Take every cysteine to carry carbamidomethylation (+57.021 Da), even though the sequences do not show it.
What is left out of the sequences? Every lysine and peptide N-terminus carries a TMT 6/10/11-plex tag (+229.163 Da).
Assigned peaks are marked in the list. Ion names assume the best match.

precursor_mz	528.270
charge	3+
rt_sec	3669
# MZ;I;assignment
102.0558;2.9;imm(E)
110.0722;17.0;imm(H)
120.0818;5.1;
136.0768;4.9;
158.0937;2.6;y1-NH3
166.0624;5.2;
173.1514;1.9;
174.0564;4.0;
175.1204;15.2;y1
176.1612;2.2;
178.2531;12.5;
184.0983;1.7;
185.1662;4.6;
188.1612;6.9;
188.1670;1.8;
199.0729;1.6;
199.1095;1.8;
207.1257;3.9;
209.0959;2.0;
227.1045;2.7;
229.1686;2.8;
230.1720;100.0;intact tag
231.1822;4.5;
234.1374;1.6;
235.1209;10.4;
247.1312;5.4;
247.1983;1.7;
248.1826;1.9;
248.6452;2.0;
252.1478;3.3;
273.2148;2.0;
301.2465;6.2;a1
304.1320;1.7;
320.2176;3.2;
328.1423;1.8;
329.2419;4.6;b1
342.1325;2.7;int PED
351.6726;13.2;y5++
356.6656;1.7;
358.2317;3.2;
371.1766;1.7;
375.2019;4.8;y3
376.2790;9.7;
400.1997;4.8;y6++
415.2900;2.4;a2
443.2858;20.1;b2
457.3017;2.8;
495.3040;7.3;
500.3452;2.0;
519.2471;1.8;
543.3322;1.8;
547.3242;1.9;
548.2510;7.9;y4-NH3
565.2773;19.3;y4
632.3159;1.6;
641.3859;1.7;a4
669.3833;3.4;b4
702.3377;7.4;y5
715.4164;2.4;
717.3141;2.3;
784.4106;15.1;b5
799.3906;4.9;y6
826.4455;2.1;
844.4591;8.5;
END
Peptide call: VNPEDPHW[+3.9949]AER
How sure: highly likely, 90%
Chemical formula: C66[13C]4H104N19[15N]O22
Monoisotopic mass: 1581.7739 Da
Share of listed intensity explained: 62%
Backbone bonds with an ion: 8 of 10
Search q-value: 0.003
Protein's organism: Desulfitobacterium hafniense
Measured neutral mass: 1581.788 Da

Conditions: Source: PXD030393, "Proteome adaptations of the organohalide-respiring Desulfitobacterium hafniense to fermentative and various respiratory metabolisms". The sample was sourced from Desulfitobacterium hafniense DCB-2. Desulfitobacterium hafniense strain DCB-2 was grown in six conditions (pyruvate fermentation and five respiratory combinations of electron donors: pyruvate, lactate, H2; and acceptors: fumarate, the organohalide 3-chloro-4-hydroxyphenylacetate) to identify proteins linked to each energy metabolism. Triplicate cultures (18 samples) were split over two TMT10plex sets with a pooled bridge channel, each set fractionated into 12 OFF-Gel fractions. Conditions of this sample: strain: DCB-2; material: cells; extract: OFF-Gel peptide fraction; fraction: 01. Cleavage enzyme: trypsin. Spectra were acquired by HCD fragmentation; the instrument was Orbitrap Fusion Lumos.